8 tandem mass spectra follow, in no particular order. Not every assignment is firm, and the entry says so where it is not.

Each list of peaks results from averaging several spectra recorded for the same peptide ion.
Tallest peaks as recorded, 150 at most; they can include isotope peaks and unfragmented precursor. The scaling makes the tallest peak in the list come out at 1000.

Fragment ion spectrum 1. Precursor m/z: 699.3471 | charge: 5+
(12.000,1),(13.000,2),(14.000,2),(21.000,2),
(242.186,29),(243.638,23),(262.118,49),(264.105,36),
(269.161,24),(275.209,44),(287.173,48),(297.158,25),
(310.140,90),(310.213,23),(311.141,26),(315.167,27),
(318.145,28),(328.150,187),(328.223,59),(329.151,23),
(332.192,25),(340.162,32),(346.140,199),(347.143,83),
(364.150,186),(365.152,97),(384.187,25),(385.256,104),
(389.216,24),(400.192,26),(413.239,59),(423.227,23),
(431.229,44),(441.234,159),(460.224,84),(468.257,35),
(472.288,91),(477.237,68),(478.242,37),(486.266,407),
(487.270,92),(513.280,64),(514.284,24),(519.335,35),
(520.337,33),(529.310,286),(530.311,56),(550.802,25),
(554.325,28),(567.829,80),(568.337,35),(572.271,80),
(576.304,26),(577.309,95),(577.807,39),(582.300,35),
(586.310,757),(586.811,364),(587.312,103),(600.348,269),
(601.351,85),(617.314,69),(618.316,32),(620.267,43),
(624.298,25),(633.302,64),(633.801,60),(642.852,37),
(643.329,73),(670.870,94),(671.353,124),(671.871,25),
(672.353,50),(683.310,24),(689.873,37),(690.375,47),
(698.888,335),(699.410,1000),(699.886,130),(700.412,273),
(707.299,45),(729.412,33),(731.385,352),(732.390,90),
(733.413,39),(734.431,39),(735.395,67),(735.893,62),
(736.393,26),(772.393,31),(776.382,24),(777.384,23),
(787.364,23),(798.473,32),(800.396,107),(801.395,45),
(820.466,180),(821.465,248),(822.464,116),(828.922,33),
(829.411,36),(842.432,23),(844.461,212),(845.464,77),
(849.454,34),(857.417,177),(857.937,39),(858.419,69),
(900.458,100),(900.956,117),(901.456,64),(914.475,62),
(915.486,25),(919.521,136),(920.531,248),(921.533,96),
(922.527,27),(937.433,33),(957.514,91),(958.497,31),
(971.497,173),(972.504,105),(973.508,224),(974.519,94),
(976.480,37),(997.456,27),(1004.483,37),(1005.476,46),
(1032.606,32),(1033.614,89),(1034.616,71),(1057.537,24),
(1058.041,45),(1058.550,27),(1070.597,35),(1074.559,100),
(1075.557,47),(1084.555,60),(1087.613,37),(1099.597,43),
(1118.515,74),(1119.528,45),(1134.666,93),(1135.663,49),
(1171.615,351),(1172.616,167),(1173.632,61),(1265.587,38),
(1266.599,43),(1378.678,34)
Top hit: NRELSAEGFN(deam)FIGTGVSGGEEGALKGPSIMPGGQK (very strong)
Labelled peaks: 243.638 -> y5 2+, 315.167 -> y3-NH3, 332.192 -> y3, 340.162 -> internal-PGGQ, 389.216 -> y4, 400.192 -> b3, 477.237 -> y10-H2O 2+, 486.266 -> y5, 487.270 -> y5 13C, 513.280 -> b4, 514.284 -> b4 13C, 582.300 -> b5-H2O, 617.314 -> y6, 618.316 -> y6 13C, 670.870 -> y14 2+, 671.353 -> b6, 672.353 -> b6 13C, 735.395 -> y15 2+, 735.893 -> y15 2+ 13C, 736.393 -> y15 2+ 13C2, 772.393 -> a7, 800.396 -> b7, 801.395 -> b7 13C, 829.411 -> a8, 857.417 -> b8, 858.419 -> b8 13C, 900.458 -> y19 2+, 900.956 -> y19 2+ 13C, 901.456 -> y19 2+ 13C2, 914.475 -> y9, 915.486 -> y9 13C, 971.497 -> y10, 972.504 -> y10 13C, 976.480 -> a9, 1004.483 -> b9, 1005.476 -> b9 13C, 1057.537 -> y23 2+, 1058.041 -> y23 2+ 13C, 1058.550 -> y23 2+ 13C2, 1099.597 -> y11, 1266.599 -> b11

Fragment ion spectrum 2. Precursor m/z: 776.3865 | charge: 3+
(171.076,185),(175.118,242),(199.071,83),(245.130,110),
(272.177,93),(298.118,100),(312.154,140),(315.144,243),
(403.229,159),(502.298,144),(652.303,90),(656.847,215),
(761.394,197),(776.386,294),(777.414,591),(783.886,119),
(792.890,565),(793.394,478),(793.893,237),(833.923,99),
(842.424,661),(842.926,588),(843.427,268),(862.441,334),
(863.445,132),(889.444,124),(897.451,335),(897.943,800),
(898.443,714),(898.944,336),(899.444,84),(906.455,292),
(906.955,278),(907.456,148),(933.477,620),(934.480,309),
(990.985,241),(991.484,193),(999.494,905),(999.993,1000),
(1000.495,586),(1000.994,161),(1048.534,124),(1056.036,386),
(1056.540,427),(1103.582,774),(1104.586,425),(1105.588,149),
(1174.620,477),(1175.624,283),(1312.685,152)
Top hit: N(deam)TLWQVGTDHAGIATQMVVER (very strong)
Labelled peaks: 175.118 -> y1, 199.071 -> b2-H2O, 312.154 -> b3-H2O, 315.144 -> internal-WQ, 403.229 -> y3, 502.298 -> y4, 761.394 -> y6, 776.386 -> precursor 3+, 792.890 -> y15 2+, 793.394 -> y15 2+ 13C, 793.893 -> y15 2+ 13C2, 842.424 -> y16 2+, 842.926 -> y16 2+ 13C, 843.427 -> y16 2+ 13C2, 862.441 -> y7, 863.445 -> y7 13C, 897.451 -> y17-H2O 2+, 897.943 -> y17-NH3 2+, 898.443 -> y17-NH3 2+ 13C, 898.944 -> y17-NH3 2+ 13C2, 899.444 -> y17-NH3 2+ 13C3, 906.455 -> y17 2+, 906.955 -> y17 2+ 13C, 907.456 -> y17 2+ 13C2, 933.477 -> y8, 934.480 -> y8 13C, 990.985 -> y18-NH3 2+, 991.484 -> y18-NH3 2+ 13C, 999.494 -> y18 2+, 999.993 -> y18 2+ 13C, 1000.495 -> y18 2+ 13C2, 1000.994 -> y18 2+ 13C3, 1056.036 -> y19 2+, 1056.540 -> y19 2+ 13C, 1103.582 -> y10, 1104.586 -> y10 13C, 1105.588 -> y10 13C2, 1174.620 -> y11, 1175.624 -> y11 13C

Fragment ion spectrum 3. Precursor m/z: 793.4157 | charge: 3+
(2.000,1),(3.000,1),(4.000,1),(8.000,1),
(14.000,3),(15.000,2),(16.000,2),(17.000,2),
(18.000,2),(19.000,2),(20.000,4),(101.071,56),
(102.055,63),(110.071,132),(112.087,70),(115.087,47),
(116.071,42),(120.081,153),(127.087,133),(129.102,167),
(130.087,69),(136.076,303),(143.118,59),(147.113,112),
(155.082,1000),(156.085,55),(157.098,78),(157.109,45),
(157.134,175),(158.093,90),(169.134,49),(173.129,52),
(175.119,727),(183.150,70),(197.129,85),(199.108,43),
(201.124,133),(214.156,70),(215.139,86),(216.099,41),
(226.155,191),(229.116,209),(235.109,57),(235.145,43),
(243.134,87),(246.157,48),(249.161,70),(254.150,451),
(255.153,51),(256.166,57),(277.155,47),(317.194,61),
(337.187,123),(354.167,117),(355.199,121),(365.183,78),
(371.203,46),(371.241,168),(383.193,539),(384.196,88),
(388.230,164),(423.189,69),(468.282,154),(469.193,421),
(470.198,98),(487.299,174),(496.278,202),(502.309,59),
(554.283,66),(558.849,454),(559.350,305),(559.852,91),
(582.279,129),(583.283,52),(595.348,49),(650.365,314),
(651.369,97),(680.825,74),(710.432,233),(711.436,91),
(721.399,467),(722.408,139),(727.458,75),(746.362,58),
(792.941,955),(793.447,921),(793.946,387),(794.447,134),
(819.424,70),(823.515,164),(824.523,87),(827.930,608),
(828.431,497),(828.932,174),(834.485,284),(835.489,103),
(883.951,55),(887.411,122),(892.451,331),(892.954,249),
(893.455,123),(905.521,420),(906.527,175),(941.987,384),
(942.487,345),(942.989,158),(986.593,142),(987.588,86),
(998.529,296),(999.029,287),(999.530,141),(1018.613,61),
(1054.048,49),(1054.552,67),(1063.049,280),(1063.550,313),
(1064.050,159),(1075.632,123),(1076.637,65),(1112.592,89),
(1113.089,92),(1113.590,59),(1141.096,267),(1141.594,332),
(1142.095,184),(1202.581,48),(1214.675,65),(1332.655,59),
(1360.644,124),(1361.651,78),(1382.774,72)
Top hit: PGVELVEPTSGNTGIALAYVAAAR + a sodium ion in place of a proton (+21.982 Da) (site open) (very strong)
Labelled peaks: 102.055 -> imm. E, 112.087 -> imm. R-NH3, 127.087 -> a2, 129.102 -> internal-GV-CO, 136.076 -> imm. Y, 155.082 -> b2, 156.085 -> b2 13C, 157.098 -> internal-GV, 157.109 -> y1-H2O, 158.093 -> y1-NH3, 175.119 -> y1, 199.108 -> internal-PT, 201.124 -> internal-VE-CO, 215.139 -> internal-EL-CO, 216.099 -> internal-NT, 226.155 -> a3, 229.116 -> internal-VE, 235.109 -> internal-AY, 243.134 -> internal-EL, 246.157 -> y2, 254.150 -> b3, 255.153 -> b3 13C, 256.166 -> internal-ALA, 317.194 -> y3, 355.199 -> a4, 365.183 -> b4-H2O, 371.203 -> y4-NH3, 383.193 -> b4, 384.196 -> b4 13C, 388.230 -> y4, 468.282 -> a5, 487.299 -> y5, 496.278 -> b5, 595.348 -> b6, 650.365 -> y6, 651.369 -> y6 13C, 721.399 -> y7, 722.408 -> y7 13C, 834.485 -> y8, 835.489 -> y8 13C, 892.451 -> y18 2+, 892.954 -> y18 2+ 13C, 893.455 -> y18 2+ 13C2, 905.521 -> y9, 906.527 -> y9 13C, 941.987 -> y19 2+, 942.487 -> y19 2+ 13C, 942.989 -> y19 2+ 13C2, 998.529 -> y20 2+, 999.029 -> y20 2+ 13C, 999.530 -> y20 2+ 13C2, 1018.613 -> y10, 1054.048 -> y21-H2O 2+, 1054.552 -> y21-H2O 2+ 13C, 1063.049 -> y21 2+, 1063.550 -> y21 2+ 13C, 1064.050 -> y21 2+ 13C2, 1075.632 -> y11, 1076.637 -> y11 13C, 1112.592 -> y22 2+, 1113.089 -> y22 2+ 13C, 1113.590 -> y22 2+ 13C2, 1141.096 -> y23 2+, 1141.594 -> y23 2+ 13C, 1142.095 -> y23 2+ 13C2, 1332.655 -> a14, 1360.644 -> b14, 1361.651 -> b14 13C

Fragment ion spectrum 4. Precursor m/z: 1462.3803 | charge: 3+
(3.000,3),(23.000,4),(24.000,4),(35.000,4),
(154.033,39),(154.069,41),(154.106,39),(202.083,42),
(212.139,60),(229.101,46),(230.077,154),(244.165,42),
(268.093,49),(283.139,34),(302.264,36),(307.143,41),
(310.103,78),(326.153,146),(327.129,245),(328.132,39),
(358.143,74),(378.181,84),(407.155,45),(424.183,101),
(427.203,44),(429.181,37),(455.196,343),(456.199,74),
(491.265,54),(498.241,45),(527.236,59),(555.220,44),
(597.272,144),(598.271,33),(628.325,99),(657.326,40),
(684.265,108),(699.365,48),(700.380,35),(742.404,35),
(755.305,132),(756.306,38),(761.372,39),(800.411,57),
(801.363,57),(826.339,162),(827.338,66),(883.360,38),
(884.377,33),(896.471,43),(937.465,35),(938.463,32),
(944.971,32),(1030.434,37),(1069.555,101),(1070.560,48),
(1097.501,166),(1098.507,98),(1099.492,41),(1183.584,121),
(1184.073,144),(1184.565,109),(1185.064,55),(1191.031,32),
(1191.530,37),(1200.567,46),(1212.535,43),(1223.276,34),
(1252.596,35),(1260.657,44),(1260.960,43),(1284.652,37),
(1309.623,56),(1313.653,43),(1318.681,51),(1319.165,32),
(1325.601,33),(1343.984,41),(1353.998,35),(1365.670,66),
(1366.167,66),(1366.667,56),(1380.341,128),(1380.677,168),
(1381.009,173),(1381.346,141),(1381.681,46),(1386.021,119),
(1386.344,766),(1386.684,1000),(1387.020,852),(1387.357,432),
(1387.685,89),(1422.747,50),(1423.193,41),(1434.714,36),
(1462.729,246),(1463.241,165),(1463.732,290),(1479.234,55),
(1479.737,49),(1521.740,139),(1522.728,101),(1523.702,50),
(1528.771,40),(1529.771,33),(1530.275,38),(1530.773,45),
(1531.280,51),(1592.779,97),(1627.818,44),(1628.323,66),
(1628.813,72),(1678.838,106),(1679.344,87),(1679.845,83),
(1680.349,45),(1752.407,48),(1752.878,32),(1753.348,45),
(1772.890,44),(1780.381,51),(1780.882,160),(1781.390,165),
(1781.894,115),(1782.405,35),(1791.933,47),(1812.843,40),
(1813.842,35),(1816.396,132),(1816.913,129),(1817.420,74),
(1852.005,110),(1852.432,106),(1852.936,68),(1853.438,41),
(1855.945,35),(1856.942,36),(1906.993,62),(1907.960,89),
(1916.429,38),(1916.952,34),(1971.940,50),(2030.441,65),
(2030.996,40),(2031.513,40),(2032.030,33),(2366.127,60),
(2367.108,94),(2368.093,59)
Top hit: NDPPMEAAGFTAQVIILNHPGQISAGYAPVLDC(cam)HTAHIAC(cam)K (very strong)
Labelled peaks: 202.083 -> a2, 230.077 -> b2, 283.139 -> internal-PGQ, 307.143 -> y2, 310.103 -> b3-NH3, 326.153 -> internal-PPM, 327.129 -> b3, 328.132 -> b3 13C, 358.143 -> internal-PME, 378.181 -> y3, 407.155 -> b4-NH3, 424.183 -> b4, 429.181 -> internal-PMEA, 455.196 -> internal-PPME, 456.199 -> internal-PPME 13C, 491.265 -> y4, 527.236 -> a5, 555.220 -> b5, 597.272 -> internal-PPMEAA, 598.271 -> internal-PPMEAA 13C, 628.325 -> y5, 684.265 -> b6, 699.365 -> y6, 755.305 -> b7, 756.306 -> b7 13C, 761.372 -> y13 2+, 800.411 -> y7, 826.339 -> b8, 827.338 -> b8 13C, 883.360 -> b9, 884.377 -> b9 13C, 937.465 -> y8, 938.463 -> y8 13C, 1030.434 -> b10, 1097.501 -> y9, 1098.507 -> y9 13C, 1099.492 -> y9 13C2, 1183.584 -> y22 2+, 1184.073 -> y22 2+ 13C, 1184.565 -> y22 2+ 13C2, 1185.064 -> y22 2+ 13C3, 1212.535 -> y10, 1325.601 -> y11, 1365.670 -> y25 2+, 1366.167 -> y25 2+ 13C, 1366.667 -> y25 2+ 13C2, 1386.021 -> y39 3+, 1521.740 -> y13, 1522.728 -> y13 13C, 1592.779 -> y14, 1627.818 -> y30 2+, 1628.323 -> y30 2+ 13C, 1628.813 -> y30 2+ 13C2, 1780.381 -> y33 2+, 1780.882 -> y33 2+ 13C, 1781.390 -> y33 2+ 13C2, 1781.894 -> y33 2+ 13C3, 1812.843 -> y16, 1813.842 -> y16 13C, 1906.993 -> y36-H2O 2+, 2030.996 -> b39-H2O 2+, 2031.513 -> b39-H2O 2+ 13C, 2032.030 -> b39-H2O 2+ 13C2, 2366.127 -> y22, 2367.108 -> y22 13C, 2368.093 -> y22 13C2

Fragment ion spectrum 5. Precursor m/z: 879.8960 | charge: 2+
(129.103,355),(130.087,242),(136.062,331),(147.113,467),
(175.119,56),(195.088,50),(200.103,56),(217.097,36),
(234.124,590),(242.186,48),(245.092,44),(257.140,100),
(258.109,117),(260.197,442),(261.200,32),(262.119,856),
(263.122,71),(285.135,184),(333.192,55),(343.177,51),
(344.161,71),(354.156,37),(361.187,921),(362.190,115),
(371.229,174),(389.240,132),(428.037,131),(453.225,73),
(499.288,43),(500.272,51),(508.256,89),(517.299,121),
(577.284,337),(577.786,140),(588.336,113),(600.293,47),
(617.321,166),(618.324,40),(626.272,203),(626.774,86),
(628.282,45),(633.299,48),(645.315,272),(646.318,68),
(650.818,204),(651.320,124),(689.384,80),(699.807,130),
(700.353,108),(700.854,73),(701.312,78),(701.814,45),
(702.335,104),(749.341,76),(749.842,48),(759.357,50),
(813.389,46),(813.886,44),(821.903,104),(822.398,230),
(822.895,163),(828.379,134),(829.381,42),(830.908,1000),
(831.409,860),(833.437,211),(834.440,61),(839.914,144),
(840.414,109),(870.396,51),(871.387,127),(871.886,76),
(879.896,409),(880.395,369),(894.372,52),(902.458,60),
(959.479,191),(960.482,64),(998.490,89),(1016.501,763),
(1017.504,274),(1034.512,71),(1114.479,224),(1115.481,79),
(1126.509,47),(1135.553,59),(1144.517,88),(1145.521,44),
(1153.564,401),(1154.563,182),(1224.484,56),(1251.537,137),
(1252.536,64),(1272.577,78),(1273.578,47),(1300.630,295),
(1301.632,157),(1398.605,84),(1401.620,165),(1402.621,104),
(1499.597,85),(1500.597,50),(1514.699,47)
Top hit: NFVFHGGS(ph)GSTAQEIK (strong)
Labelled peaks: 129.103 -> y1-H2O, 130.087 -> y1-NH3, 147.113 -> y1, 195.088 -> internal-HG, 200.103 -> internal-AQ, 234.124 -> a2, 242.186 -> y2-H2O, 245.092 -> b2-NH3, 257.140 -> internal-FH-CO, 258.109 -> internal-QE, 260.197 -> y2, 261.200 -> y2 13C, 262.119 -> b2, 263.122 -> b2 13C, 285.135 -> internal-FH, 333.192 -> a3, 343.177 -> b3-H2O, 344.161 -> b3-NH3, 361.187 -> b3, 362.190 -> b3 13C, 371.229 -> y3-H2O, 389.240 -> y3, 499.288 -> y4-H2O, 500.272 -> y4-NH3, 508.256 -> b4, 517.299 -> y4, 577.284 -> y12-H3PO4 2+, 577.786 -> y12-H3PO4 2+ 13C, 588.336 -> y5, 617.321 -> a5, 618.324 -> a5 13C, 626.272 -> y12 2+, 626.774 -> y12 2+ 13C, 645.315 -> b5, 646.318 -> b5 13C, 650.818 -> y13-H3PO4 2+, 651.320 -> y13-H3PO4 2+ 13C, 689.384 -> y6, 699.807 -> y13 2+, 700.353 -> y14-H3PO4 2+, 700.854 -> y14-H3PO4 2+ 13C, 701.312 -> b14-H3PO4 2+, 701.814 -> b14-H3PO4 2+ 13C, 702.335 -> b6, 749.341 -> y14 2+, 749.842 -> y14 2+ 13C, 759.357 -> b7, 828.379 -> b8-H3PO4, 829.381 -> b8-H3PO4 13C, 830.908 -> precursor-H3PO4 2+, 831.409 -> precursor-H3PO4 2+ 13C, 833.437 -> y8, 834.440 -> y8 13C, 871.387 -> precursor-NH3 2+, 871.886 -> precursor-NH3 2+ 13C, 879.896 -> precursor 2+, 880.395 -> precursor 2+ 13C, 902.458 -> y9-H3PO4, 959.479 -> y10-H3PO4, 960.482 -> y10-H3PO4 13C, 1016.501 -> y11-H3PO4, 1017.504 -> y11-H3PO4 13C, 1114.479 -> y11, 1115.481 -> y11 13C, 1144.517 -> b12-H3PO4, 1145.521 -> b12-H3PO4 13C, 1153.564 -> y12-H3PO4, 1154.563 -> y12-H3PO4 13C, 1224.484 -> b12-H2O, 1251.537 -> y12, 1252.536 -> y12 13C, 1272.577 -> b13-H3PO4, 1273.578 -> b13-H3PO4 13C, 1300.630 -> y13-H3PO4, 1301.632 -> y13-H3PO4 13C, 1398.605 -> y13, 1401.620 -> b14-H3PO4, 1402.621 -> b14-H3PO4 13C, 1499.597 -> b14, 1500.597 -> b14 13C, 1514.699 -> b15-H3PO4

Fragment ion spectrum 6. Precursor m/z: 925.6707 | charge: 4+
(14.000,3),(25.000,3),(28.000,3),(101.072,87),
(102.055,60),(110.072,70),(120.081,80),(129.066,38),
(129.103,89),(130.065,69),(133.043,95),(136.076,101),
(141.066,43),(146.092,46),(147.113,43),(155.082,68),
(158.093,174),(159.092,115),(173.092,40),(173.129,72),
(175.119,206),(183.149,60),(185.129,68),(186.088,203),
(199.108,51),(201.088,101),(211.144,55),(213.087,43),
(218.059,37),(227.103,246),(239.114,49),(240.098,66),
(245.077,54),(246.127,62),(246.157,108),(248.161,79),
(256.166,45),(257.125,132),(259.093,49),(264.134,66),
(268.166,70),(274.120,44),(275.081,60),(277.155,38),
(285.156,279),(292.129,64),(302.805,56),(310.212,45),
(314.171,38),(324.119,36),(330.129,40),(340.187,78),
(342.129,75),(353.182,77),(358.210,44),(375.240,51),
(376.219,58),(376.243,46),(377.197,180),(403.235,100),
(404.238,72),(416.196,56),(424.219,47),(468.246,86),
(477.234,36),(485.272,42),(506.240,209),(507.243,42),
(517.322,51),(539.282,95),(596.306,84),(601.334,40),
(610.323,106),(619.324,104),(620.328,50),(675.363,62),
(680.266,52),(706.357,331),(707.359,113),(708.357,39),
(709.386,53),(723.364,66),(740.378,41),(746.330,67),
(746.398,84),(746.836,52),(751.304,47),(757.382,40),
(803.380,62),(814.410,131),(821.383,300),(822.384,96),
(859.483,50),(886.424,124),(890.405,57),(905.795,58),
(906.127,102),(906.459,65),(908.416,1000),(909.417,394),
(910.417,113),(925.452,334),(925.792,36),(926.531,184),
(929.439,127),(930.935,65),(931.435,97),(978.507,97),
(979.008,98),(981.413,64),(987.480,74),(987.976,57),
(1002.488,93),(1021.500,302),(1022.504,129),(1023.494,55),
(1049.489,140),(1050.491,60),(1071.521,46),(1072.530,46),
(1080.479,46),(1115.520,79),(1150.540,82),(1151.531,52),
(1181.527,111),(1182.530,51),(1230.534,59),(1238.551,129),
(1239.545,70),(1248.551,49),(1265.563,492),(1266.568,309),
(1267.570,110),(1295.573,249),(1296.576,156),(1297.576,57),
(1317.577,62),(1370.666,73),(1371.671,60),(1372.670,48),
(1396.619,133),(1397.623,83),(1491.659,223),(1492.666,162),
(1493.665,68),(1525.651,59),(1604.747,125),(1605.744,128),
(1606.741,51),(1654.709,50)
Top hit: NAVMVAHYYTDPEIQQ(deam)LAEETGGC(cam)ISDSLEMAR (weak); NAVMVAHYYTDPEIQ(deam)QLAEETGGC(cam)ISDSLEMAR (weak)
The doubt is over which residue is modified.
Labelled peaks (first sequence): 101.072 -> imm. Q, 102.055 -> imm. E, 110.072 -> imm. H, 133.043 -> imm. C(cam), 136.076 -> imm. Y, 158.093 -> a2, 173.092 -> internal-AE-CO, 175.119 -> y1, 185.129 -> internal-LA, 186.088 -> b2, 199.108 -> internal-PE-CO, 201.088 -> internal-AE, 213.087 -> internal-DP, 218.059 -> internal-GC(cam), 227.103 -> internal-PE, 246.127 -> internal-C(cam)I-CO, 246.157 -> y2, 259.093 -> internal-EE, 274.120 -> internal-C(cam)I, 275.081 -> internal-GGC(cam), 285.156 -> b3, 314.171 -> internal-Q(deam)LA, 324.119 -> internal-DPE-H2O, 330.129 -> internal-AEE, 340.187 -> internal-PEI, 342.129 -> internal-DPE, 353.182 -> b7-H2O 2+, 377.197 -> y3, 416.196 -> b4, 468.246 -> internal-PEIQ, 506.240 -> y4, 507.243 -> y4 13C, 619.324 -> y5, 620.328 -> y5 13C, 706.357 -> y6, 707.359 -> y6 13C, 708.357 -> y6 13C2, 723.364 -> b7, 746.330 -> b13 2+, 746.836 -> b13 2+ 13C, 803.380 -> y7-H2O, 821.383 -> y7, 822.384 -> y7 13C, 886.424 -> b8, 890.405 -> y8-H2O, 908.416 -> y8, 909.417 -> y8 13C, 910.417 -> y8 13C2, 1021.500 -> y9, 1022.504 -> y9 13C, 1023.494 -> b18 2+, 1049.489 -> b9, 1050.491 -> b9 13C, 1150.540 -> b10, 1151.531 -> b10 13C, 1181.527 -> y10, 1182.530 -> y10 13C, 1238.551 -> y11, 1239.545 -> y11 13C, 1265.563 -> b11, 1266.568 -> b11 13C, 1267.570 -> b11 13C2, 1295.573 -> y12, 1296.576 -> y12 13C, 1297.576 -> y12 13C2, 1317.577 -> y24-NH3 2+, 1396.619 -> y13, 1397.623 -> y13 13C, 1491.659 -> b13, 1492.666 -> b13 13C, 1493.665 -> b13 13C2, 1525.651 -> y14, 1604.747 -> b14, 1605.744 -> b14 13C, 1606.741 -> b14 13C2, 1654.709 -> y15

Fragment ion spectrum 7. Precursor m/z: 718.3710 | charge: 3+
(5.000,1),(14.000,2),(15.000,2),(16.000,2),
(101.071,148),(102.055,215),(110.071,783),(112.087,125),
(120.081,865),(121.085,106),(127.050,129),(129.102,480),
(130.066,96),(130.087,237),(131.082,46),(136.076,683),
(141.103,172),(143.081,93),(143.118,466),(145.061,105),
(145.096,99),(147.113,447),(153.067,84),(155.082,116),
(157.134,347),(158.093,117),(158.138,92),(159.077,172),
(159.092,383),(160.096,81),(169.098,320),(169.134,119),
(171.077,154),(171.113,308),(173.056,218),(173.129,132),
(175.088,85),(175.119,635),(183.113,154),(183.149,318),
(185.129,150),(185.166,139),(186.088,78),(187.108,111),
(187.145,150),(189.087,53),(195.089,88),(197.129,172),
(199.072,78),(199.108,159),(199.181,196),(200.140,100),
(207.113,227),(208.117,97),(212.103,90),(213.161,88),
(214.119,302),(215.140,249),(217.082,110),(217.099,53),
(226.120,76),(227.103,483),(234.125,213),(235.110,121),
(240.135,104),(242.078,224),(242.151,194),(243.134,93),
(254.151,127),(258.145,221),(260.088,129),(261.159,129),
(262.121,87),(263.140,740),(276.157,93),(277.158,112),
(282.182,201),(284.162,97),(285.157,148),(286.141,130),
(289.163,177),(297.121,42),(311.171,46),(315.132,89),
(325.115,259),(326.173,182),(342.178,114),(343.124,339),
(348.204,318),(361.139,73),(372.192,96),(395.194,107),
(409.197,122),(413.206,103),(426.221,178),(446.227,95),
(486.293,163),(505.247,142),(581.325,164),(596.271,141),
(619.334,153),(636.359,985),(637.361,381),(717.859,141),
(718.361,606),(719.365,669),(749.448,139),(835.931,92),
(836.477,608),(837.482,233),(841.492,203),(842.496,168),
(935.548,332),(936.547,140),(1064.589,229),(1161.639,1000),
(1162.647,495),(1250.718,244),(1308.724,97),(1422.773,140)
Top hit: N(deam)GSTLSAVNFPEVSLPLHGGR (very strong)
Labelled peaks: 102.055 -> imm. E, 110.071 -> imm. H, 112.087 -> imm. R-NH3, 120.081 -> imm. F, 121.085 -> imm. F 13C, 145.061 -> a2, 158.093 -> y1-NH3, 173.056 -> b2, 175.119 -> y1, 240.135 -> internal-SAV-H2O, 242.078 -> b3-H2O, 258.145 -> internal-SAV, 260.088 -> b3, 285.157 -> internal-AVN, 289.163 -> y3, 326.173 -> internal-PEV, 343.124 -> b4-H2O, 348.204 -> internal-PLH, 361.139 -> b4, 372.192 -> internal-SAVN, 409.197 -> y4-NH3, 413.206 -> internal-PEVS, 426.221 -> y4, 581.325 -> y11 2+, 619.334 -> y6-NH3, 636.359 -> y6, 637.361 -> y6 13C, 749.448 -> y7, 836.477 -> y8, 837.482 -> y8 13C, 935.548 -> y9, 936.547 -> y9 13C, 1064.589 -> y10, 1161.639 -> y11, 1162.647 -> y11 13C, 1308.724 -> y12, 1422.773 -> y13

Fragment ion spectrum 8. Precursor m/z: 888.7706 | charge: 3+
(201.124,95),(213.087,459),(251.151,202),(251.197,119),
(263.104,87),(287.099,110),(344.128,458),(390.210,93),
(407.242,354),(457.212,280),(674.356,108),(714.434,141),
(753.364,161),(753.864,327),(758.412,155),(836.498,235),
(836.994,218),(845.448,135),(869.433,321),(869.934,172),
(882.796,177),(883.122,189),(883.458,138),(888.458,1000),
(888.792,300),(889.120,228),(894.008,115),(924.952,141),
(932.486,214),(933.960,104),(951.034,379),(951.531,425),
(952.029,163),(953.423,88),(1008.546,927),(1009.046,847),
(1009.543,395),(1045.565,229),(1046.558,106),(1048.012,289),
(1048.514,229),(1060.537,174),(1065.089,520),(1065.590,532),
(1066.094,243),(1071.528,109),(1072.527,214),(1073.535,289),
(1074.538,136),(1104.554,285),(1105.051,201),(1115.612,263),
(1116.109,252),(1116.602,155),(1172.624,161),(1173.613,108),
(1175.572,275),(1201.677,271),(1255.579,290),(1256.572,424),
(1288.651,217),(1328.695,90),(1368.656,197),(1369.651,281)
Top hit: PDMLLLDEPTNHLDAESVAWLER (strong)
Labelled peaks: 213.087 -> b2, 344.128 -> b3, 457.212 -> b4, 869.433 -> y15 2+, 869.934 -> y15 2+ 13C, 924.952 -> y16-H2O 2+, 933.960 -> y16 2+, 1048.012 -> y18 2+, 1048.514 -> y18 2+ 13C, 1060.537 -> y9, 1104.554 -> y19 2+, 1105.051 -> y19 2+ 13C, 1175.572 -> y10, 1288.651 -> y11

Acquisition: The sample was sourced from Escherichia coli. Fragmented using HCD.